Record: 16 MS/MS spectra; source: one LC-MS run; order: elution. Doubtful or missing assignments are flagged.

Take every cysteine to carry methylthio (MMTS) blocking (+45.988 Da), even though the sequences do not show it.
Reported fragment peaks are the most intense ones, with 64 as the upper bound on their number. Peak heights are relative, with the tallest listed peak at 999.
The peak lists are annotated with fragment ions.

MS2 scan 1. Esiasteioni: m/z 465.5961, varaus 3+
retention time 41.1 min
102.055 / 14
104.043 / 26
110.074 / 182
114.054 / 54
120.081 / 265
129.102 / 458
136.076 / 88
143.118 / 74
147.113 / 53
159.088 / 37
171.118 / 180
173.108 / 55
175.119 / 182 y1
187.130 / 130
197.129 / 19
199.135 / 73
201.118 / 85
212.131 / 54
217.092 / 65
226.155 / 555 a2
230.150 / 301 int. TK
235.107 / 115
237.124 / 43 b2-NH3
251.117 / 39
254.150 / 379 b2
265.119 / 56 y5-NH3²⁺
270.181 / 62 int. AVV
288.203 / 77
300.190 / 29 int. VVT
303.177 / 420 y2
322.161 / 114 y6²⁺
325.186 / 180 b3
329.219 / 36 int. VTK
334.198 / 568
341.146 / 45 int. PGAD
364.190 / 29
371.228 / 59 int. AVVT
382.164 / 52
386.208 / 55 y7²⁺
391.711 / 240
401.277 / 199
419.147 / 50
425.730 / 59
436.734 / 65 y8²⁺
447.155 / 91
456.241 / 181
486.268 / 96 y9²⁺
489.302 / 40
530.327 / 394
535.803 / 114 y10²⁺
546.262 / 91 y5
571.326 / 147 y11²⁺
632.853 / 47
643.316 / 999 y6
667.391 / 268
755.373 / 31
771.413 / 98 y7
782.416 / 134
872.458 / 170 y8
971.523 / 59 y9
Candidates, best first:
- [Delta:H(2)C(2)]-NLAVVTKPGADQR | 65%
- something unlisted | 35%

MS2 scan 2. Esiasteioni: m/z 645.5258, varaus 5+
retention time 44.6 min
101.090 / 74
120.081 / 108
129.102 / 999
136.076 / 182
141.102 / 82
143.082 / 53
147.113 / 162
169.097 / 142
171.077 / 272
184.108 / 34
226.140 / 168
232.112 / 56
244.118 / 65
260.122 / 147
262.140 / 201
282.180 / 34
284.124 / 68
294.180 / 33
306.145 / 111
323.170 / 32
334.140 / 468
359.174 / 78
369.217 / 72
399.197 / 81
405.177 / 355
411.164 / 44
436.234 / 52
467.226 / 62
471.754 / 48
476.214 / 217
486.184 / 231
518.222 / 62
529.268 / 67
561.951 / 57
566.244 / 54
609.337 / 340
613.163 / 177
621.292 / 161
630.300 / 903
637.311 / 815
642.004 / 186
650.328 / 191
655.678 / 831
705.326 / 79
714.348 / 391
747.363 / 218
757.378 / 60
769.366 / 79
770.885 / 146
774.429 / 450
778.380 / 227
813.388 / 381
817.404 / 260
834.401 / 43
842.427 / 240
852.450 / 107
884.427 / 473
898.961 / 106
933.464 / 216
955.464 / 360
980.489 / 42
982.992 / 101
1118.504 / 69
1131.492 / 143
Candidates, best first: unknown

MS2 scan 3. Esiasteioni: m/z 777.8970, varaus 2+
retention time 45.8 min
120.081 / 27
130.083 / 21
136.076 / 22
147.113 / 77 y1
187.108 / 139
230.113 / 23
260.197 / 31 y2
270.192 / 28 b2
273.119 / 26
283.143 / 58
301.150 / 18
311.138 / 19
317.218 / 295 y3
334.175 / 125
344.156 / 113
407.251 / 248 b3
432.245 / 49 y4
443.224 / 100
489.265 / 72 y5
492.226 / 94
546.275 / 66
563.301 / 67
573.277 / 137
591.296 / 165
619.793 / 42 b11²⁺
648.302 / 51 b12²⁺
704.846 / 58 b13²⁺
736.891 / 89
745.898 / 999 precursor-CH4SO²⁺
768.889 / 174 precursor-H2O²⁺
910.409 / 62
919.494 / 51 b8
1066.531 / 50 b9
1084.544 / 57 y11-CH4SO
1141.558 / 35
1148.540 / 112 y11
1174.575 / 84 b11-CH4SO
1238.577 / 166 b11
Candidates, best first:
- RIHPGNMLM[Oxidation]GN[Deamidated]GLK | 80%
- RIHPGNM[Oxidation]LMGN[Deamidated]GLK | 10%
- RIHP[Oxidation]GNMLMGN[Deamidated]GLK | 5%
The fragments leave the site open.

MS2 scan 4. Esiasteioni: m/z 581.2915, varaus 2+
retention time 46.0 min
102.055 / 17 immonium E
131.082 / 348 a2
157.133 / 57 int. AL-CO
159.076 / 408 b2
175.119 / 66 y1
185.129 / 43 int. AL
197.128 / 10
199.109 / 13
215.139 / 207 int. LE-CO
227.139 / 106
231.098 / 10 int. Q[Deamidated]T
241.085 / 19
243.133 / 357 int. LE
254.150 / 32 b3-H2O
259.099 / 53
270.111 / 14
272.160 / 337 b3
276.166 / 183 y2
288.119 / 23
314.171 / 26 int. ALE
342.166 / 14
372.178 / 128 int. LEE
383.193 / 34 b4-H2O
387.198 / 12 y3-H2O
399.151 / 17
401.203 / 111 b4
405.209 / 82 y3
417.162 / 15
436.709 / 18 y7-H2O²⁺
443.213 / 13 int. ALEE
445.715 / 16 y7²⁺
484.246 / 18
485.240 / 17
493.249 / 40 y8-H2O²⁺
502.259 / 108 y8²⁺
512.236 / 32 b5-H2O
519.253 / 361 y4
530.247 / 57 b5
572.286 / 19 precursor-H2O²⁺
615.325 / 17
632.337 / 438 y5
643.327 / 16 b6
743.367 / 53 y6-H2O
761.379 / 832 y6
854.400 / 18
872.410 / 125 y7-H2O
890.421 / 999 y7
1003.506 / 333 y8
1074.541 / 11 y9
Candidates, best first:
- SALEELNQ[Deamidated]TR | 95%
PTMs: deamidation on Q8

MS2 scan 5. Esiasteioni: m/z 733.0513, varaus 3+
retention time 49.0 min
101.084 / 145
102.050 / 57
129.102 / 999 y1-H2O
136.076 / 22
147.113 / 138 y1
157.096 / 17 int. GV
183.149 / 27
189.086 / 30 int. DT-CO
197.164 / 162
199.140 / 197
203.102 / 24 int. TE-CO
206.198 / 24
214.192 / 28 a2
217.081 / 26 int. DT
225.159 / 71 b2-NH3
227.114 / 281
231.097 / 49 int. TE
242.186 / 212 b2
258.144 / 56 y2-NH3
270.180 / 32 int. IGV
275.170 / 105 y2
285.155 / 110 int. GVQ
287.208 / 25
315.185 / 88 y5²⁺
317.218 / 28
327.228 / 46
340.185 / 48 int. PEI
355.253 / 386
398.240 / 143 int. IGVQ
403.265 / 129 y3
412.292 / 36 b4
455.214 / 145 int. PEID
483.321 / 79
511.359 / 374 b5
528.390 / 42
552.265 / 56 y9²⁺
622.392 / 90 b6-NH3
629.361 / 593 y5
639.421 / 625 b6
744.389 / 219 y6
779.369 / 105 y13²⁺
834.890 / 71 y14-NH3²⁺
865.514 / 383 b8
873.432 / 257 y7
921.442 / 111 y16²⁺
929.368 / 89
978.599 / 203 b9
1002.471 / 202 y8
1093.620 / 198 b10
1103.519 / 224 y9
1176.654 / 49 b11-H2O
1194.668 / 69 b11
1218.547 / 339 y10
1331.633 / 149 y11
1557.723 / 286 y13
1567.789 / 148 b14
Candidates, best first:
- KLIGVQPEIDTEEDPEKQK via the M+1 peak | 99%
PTMs: none

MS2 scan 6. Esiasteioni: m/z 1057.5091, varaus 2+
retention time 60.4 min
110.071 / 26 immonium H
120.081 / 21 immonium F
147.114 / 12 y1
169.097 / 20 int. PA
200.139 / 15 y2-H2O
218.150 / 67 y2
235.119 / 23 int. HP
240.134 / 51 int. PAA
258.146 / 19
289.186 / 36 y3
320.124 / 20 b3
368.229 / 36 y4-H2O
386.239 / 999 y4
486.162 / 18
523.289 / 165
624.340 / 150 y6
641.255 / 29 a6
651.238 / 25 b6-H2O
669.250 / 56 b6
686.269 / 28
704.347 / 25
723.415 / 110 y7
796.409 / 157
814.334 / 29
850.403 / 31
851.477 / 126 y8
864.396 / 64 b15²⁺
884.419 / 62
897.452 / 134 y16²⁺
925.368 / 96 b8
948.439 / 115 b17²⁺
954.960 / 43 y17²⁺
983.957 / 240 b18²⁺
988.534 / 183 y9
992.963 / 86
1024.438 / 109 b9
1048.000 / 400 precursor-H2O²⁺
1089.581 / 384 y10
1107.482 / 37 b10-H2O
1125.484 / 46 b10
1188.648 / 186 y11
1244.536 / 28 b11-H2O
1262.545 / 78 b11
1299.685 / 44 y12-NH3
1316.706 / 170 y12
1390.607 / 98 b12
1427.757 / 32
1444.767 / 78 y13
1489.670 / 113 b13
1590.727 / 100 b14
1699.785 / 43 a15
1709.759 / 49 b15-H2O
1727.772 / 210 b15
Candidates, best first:
- FGDSDFQQVTHQVTHPAAK via the M+1 peak | 99%
PTMs: none
Protein: Uncharacterized protein (POCTA_138.1.T0090058, A0A8S1SCR8)

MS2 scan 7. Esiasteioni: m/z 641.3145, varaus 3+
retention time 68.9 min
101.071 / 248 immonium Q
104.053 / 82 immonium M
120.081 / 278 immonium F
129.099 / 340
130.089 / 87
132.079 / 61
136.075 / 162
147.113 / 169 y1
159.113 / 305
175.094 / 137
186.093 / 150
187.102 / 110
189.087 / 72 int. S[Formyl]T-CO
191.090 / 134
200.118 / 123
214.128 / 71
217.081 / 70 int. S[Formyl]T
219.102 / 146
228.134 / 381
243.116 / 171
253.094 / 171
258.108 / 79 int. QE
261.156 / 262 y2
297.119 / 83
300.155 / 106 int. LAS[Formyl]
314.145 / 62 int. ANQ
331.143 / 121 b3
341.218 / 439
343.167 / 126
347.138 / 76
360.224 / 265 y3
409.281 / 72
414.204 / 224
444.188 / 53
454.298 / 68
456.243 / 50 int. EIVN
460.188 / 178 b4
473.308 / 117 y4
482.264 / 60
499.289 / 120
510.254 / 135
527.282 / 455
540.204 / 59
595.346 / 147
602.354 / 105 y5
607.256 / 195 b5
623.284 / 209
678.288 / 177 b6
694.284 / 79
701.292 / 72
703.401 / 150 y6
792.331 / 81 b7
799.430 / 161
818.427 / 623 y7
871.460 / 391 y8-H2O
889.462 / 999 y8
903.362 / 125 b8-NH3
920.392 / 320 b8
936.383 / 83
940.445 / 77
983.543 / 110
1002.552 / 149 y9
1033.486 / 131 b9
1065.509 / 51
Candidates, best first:
- MAQEFANQLAS[Formyl]TEIVNK | 90%
PTMs: formylation on S11
Protein: Uncharacterized protein (POCTA_138.1.T1140126, A0A8S1X939)

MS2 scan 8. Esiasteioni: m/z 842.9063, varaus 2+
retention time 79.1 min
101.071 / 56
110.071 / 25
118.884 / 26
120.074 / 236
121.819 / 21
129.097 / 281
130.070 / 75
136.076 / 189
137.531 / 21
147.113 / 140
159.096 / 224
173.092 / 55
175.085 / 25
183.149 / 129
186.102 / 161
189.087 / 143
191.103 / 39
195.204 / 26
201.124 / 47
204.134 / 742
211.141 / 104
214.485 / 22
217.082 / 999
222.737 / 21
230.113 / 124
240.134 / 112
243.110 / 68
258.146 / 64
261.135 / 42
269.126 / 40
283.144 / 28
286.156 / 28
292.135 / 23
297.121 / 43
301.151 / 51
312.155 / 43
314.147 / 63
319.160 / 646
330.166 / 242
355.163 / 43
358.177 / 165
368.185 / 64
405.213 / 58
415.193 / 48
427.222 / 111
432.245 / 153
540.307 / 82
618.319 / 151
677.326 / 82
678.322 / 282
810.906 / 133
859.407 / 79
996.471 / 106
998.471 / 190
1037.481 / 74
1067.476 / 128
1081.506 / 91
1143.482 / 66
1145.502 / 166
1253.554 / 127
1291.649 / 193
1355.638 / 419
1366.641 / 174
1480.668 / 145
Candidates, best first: unidentified

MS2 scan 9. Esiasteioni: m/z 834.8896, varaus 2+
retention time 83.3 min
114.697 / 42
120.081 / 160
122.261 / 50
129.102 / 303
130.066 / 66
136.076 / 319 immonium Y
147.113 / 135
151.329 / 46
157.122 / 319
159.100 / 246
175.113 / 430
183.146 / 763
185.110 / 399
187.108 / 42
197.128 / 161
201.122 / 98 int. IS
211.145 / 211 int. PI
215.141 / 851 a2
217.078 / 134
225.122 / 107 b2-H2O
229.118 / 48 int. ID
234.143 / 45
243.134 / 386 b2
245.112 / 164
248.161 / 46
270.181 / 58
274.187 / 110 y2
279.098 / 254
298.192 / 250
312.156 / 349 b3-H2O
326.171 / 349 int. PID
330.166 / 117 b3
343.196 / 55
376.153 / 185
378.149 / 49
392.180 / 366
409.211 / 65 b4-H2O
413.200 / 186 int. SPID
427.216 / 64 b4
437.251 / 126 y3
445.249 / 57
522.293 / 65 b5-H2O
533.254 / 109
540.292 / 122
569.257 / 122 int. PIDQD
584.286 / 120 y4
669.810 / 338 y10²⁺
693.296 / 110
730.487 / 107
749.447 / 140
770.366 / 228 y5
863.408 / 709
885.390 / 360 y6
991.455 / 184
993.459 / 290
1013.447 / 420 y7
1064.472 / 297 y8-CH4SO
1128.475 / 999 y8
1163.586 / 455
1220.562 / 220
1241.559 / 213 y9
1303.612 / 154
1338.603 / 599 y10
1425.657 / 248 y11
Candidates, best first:
- EISPIDQDWM[Oxidation]YVR via the M+1 peak | 99%
PTMs: oxidation on M10

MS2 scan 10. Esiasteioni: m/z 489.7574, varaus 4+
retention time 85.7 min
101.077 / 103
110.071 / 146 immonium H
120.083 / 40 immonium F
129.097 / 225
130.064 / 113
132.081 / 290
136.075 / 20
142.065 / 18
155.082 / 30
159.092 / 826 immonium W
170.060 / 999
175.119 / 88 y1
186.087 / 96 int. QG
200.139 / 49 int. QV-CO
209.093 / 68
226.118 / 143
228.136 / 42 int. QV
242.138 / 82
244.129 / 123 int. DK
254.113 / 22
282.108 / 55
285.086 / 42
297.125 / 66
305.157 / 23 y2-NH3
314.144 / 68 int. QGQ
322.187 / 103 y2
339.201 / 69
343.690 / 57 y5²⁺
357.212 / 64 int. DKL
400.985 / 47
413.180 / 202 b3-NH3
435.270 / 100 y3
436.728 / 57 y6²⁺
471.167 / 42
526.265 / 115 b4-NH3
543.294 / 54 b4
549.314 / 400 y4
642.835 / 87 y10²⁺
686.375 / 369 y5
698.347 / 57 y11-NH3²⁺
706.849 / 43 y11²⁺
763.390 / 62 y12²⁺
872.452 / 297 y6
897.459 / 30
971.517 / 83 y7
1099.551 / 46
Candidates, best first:
- WDKLQGQQVWHNIFR via the M+1 peak | 99%
PTMs: none

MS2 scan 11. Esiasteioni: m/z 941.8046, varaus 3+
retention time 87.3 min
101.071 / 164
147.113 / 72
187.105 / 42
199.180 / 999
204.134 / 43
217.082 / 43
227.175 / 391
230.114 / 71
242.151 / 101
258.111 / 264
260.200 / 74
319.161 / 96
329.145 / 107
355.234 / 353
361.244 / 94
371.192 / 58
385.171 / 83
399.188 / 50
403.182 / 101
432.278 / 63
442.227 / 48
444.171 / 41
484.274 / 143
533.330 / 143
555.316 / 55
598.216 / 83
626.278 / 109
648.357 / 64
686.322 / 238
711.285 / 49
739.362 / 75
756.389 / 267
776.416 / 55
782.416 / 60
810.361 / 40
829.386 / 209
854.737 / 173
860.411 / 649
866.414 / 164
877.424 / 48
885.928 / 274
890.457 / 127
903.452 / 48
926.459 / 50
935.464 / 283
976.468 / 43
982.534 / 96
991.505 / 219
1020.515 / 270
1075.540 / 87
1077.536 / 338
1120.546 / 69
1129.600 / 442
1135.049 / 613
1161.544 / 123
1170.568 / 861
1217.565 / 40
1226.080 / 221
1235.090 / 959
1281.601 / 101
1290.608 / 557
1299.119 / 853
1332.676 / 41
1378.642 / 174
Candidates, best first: unassigned

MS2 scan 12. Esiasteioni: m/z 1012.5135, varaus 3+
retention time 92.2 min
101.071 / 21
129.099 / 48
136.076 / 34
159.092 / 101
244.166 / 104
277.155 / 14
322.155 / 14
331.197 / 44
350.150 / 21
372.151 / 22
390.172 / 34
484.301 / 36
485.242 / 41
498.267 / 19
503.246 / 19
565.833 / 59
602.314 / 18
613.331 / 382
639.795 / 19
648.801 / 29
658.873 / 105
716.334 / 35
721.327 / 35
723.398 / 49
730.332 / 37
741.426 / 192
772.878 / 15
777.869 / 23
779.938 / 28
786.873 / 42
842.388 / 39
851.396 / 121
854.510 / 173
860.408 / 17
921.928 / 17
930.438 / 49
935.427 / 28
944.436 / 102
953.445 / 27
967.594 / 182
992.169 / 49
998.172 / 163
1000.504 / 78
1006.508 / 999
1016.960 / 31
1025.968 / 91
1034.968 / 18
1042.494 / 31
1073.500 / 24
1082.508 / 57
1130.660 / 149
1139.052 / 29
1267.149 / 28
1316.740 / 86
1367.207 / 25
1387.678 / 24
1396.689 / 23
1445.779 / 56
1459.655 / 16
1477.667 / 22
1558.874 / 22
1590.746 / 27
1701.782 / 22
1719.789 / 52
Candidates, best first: no peptide assigned

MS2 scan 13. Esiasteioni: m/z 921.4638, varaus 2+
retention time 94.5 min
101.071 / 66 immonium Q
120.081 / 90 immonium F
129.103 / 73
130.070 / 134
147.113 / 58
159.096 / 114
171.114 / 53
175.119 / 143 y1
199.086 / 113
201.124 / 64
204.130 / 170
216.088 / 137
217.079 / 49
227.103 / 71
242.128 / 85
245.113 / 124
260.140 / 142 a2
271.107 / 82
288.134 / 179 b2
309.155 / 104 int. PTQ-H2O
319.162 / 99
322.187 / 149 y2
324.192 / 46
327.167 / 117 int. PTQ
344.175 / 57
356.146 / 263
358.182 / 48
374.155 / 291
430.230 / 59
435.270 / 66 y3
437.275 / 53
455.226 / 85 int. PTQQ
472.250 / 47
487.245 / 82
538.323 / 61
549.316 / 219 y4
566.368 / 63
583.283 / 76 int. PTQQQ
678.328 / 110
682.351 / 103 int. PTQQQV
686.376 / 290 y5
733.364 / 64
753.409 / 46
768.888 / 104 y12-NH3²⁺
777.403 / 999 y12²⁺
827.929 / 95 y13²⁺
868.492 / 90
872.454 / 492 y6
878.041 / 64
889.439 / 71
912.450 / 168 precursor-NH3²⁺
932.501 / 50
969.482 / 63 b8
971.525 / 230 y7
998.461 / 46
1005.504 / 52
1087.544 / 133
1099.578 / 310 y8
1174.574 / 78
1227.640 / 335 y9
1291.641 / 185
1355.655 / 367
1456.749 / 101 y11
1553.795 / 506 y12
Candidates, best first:
- WTPTQQQVWHNIFR via the M+1 peak | 99%
PTMs: none

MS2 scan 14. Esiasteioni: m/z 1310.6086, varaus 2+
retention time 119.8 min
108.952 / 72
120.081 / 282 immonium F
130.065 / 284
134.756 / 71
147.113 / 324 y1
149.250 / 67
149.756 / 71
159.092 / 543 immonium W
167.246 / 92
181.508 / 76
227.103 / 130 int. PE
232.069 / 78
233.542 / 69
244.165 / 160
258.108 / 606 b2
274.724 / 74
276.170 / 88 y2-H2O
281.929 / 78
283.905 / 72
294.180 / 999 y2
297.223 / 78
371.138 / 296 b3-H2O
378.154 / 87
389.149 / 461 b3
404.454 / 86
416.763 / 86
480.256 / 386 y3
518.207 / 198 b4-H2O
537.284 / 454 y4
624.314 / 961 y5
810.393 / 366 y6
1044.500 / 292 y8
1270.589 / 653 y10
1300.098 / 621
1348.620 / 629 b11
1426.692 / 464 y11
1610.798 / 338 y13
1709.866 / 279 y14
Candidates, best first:
- EQMFEEDVALRPEYAWSGWFK via the M+2 peak | 99%
PTMs: none
Protein: Uncharacterized protein (POCTA_138.1.T0090058, A0A8S1SCR8)

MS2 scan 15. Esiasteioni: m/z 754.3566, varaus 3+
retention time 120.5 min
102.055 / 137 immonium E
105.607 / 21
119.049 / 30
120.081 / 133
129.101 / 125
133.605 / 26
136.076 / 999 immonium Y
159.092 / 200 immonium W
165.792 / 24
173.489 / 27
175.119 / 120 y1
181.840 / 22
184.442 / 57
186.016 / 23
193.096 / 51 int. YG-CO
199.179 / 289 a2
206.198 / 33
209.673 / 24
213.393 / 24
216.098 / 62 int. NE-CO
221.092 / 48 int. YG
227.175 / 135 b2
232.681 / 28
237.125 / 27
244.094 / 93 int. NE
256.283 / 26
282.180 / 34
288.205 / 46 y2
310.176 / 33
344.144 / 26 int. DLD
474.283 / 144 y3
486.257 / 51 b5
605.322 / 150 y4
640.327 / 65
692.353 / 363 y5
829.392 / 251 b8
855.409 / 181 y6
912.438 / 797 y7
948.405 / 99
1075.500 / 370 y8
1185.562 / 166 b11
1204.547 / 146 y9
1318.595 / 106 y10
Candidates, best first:
- LIGSDLDDINEYGYSMWLR via the M+1 peak | 99%
PTMs: none

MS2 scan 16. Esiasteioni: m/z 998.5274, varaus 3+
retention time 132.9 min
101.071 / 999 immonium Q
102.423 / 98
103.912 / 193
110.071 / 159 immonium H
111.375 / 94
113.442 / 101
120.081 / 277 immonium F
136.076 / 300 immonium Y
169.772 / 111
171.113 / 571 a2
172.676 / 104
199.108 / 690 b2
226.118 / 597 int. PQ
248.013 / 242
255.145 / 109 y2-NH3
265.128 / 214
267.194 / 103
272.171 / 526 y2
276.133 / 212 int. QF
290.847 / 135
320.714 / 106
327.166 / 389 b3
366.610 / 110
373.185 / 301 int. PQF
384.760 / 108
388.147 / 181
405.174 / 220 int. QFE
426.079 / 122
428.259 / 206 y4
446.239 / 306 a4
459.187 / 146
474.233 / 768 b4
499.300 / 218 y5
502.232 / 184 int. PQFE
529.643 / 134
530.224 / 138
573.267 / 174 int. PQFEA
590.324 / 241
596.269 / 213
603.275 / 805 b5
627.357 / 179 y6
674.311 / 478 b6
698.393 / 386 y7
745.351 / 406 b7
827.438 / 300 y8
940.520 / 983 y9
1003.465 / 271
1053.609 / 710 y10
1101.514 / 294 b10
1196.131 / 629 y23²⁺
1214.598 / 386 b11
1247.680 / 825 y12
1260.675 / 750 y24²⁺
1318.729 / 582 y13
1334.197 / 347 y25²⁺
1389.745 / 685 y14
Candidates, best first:
- TPQFEAAQQ[Deamidated]VIVQYAAGHILEAQAGVPR | 45%
- TPQFEAAQ[Deamidated]QVIVQYAAGHILEAQAGVPR | 35%
- something unlisted | 20%
The fragments leave the site open.

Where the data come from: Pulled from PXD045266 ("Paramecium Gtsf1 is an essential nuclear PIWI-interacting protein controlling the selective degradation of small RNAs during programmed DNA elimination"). The sample was obtained from Paramecium triaurelia. Conditions of this sample: strain: 51; material: whole cells; time: about 1.5 h before onset of autogamy; extract: anti-FLAG immunoprecipitation. The peptides result from digestion with trypsin. The mass spectrometer was LTQ Orbitrap Elite.